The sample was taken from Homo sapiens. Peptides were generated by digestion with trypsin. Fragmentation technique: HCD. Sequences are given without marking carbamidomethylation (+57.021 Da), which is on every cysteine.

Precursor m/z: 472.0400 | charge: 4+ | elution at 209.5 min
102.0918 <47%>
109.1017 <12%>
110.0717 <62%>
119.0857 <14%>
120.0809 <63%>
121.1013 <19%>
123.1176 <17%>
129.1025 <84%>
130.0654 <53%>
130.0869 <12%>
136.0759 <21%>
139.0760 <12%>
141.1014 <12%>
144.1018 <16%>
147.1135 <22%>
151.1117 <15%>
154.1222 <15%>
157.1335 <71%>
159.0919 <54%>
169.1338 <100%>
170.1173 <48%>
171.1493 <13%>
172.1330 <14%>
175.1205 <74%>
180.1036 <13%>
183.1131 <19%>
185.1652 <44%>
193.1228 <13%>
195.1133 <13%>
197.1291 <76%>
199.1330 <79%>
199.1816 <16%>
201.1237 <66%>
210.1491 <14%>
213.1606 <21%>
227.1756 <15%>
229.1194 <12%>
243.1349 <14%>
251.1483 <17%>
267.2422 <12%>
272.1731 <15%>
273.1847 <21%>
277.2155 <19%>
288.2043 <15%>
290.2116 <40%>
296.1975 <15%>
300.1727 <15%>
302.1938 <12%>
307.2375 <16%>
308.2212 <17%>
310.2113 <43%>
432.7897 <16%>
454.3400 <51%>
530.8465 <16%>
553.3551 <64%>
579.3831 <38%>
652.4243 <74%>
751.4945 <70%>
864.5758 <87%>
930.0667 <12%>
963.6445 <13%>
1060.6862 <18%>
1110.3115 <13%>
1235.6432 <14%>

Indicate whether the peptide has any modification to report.
The answer is no.

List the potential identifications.
1. LDLWSLPPVLVVHLKR, 99%

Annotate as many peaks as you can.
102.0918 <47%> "unknown"
109.1017 <12%> "unknown"
110.0717 <62%> "imm. H"
119.0857 <14%> "unknown"
120.0809 <63%> "unknown"
121.1013 <19%> "unknown"
123.1176 <17%> "unknown"
129.1025 <84%> "unknown"
130.0654 <53%> "unknown"
130.0869 <12%> "unknown"
136.0759 <21%> "unknown"
139.0760 <12%> "unknown"
141.1014 <12%> "unknown"
144.1018 <16%> "unknown"
147.1135 <22%> "unknown"
151.1117 <15%> "unknown"
154.1222 <15%> "unknown"
157.1335 <71%> "unknown"
159.0919 <54%> "imm. W"
169.1338 <100%> "unknown"
170.1173 <48%> "unknown"
171.1493 <13%> "unknown"
172.1330 <14%> "unknown"
175.1205 <74%> "y1"
180.1036 <13%> "unknown"
183.1131 <19%> "unknown"
185.1652 <44%> "unknown"
193.1228 <13%> "unknown"
195.1133 <13%> "unknown"
197.1291 <76%> "unknown"
199.1330 <79%> "unknown"
199.1816 <16%> "unknown"
201.1237 <66%> "a2"
210.1491 <14%> "unknown"
213.1606 <21%> "unknown"
227.1756 <15%> "unknown"
229.1194 <12%> "b2"
243.1349 <14%> "unknown"
251.1483 <17%> "unknown"
267.2422 <12%> "unknown"
272.1731 <15%> "unknown"
273.1847 <21%> "unknown"
277.2155 <19%> "unknown"
288.2043 <15%> "unknown"
290.2116 <40%> "unknown"
296.1975 <15%> "unknown"
300.1727 <15%> "unknown"
302.1938 <12%> "unknown"
307.2375 <16%> "unknown"
308.2212 <17%> "unknown"
310.2113 <43%> "PVL internal"
432.7897 <16%> "y7++"
454.3400 <51%> "unknown"
530.8465 <16%> "y9++"
553.3551 <64%> "y4"
579.3831 <38%> "y10++"
652.4243 <74%> "y5"
751.4945 <70%> "y6"
864.5758 <87%> "y7"
930.0667 <12%> "unknown"
963.6445 <13%> "y8"
1060.6862 <18%> "y9"
1110.3115 <13%> "unknown"
1235.6432 <14%> "unknown"

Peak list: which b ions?
b2.

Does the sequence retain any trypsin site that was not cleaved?
The chain stayed uncut after K15, which makes 1.

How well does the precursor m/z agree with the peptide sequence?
-2.1 ppm, based on a calculated m/z of 472.0410.

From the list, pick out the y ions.
y1, y4, y5, y6, y7, y8, y9 and y10.